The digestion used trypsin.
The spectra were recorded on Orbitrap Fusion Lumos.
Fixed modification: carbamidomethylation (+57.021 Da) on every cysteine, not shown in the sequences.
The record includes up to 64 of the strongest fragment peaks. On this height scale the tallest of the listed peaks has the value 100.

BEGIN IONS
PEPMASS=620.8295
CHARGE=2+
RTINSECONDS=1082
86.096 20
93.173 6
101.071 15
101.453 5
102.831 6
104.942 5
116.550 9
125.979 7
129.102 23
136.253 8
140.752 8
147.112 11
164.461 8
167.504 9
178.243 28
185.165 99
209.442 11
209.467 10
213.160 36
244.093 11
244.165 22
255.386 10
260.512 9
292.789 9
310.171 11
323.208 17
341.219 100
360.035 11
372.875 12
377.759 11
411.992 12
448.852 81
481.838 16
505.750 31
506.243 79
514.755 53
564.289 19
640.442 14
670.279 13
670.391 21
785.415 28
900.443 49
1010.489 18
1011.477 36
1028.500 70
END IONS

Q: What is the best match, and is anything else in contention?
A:
1. LVQDDSNKPPK (confidence 99%)

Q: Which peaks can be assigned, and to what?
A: imm. L/I 86.096; imm. Q 101.071; y1-H2O 129.102; y1 147.112; a2 185.165; b2 213.160; int QD 244.093; y2 244.165; b3-H2O 323.208; b3 341.219; y9-H2O^2+ 505.750; y9-NH3^2+ 506.243; y9^2+ 514.755; y10^2+ 564.289; y6 670.391; y7 785.415; b8 900.443; y9-H2O 1010.489; y9-NH3 1011.477; y9 1028.500

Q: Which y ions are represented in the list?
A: y1, y2, y6, y7, y9 and y10.

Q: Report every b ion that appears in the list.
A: b2, b3 and b8.